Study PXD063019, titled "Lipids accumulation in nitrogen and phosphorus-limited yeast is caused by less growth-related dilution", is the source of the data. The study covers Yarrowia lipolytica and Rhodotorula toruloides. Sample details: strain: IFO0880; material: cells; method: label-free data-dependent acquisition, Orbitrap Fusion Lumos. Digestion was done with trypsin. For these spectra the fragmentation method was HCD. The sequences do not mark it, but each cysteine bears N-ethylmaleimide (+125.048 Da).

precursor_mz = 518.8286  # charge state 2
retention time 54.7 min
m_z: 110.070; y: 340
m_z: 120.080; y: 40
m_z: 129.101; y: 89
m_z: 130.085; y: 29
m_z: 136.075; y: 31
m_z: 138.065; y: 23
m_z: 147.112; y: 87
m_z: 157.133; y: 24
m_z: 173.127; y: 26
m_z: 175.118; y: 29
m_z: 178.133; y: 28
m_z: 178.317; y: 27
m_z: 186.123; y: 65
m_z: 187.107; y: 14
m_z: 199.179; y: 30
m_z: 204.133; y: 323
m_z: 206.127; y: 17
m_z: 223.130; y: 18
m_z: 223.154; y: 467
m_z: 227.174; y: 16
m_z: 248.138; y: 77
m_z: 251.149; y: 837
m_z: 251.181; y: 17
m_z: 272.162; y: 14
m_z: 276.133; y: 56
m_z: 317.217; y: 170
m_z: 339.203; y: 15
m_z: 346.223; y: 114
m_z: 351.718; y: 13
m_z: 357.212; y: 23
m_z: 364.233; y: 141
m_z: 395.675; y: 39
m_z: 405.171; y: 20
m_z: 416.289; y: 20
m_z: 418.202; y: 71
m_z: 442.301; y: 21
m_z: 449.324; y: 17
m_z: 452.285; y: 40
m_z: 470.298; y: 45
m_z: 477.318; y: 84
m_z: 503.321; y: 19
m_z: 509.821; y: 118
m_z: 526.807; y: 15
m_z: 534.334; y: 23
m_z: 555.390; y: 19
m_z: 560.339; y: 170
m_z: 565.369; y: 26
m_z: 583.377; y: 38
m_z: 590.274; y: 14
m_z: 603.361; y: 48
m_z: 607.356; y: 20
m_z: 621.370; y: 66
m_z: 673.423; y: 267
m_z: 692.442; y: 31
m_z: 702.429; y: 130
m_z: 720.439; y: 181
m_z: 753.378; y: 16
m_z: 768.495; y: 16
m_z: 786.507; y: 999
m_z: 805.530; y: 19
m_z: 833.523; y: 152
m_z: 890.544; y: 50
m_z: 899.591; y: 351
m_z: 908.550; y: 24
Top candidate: HLLIGSVIGK
How sure: confident, 99%
Runners-up: none close
Modified residues: none
Chemical formula: C48H85N13O12
Theoretical neutral mass: 1035.6441 Da
Explained intensity: 87%
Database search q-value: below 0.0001
Measured neutral mass: 1035.643 Da
Termini: one end was not made by the enzyme
Residues the ladder does not order: none
Identified fragments: 110.07 -> imm. H, 129.10 -> y1-H2O, 130.09 -> y1-NH3, 147.11 -> y1, 186.12 -> y2-H2O, 187.11 -> y2-NH3, 199.18 -> LL-CO internal, 204.13 -> y2, 223.15 -> a2, 227.17 -> LL internal, 251.15 -> b2, 272.16 -> y6-NH3++, 317.22 -> y3, 346.22 -> b3-H2O, 351.72 -> b7-H2O++, 357.21 -> IGSV internal, 364.23 -> b3, 416.29 -> y4, 449.32 -> a4, 477.32 -> b4, 503.32 -> y5, 509.82 -> precursor-H2O++, 534.33 -> b5, 560.34 -> y6, 603.36 -> b6-H2O, 621.37 -> b6, 673.42 -> y7, 692.44 -> a7, 702.43 -> b7-H2O, 720.44 -> b7, 768.50 -> y8-H2O, 786.51 -> y8, 805.53 -> a8, 833.52 -> b8, 890.54 -> b9, 899.59 -> y9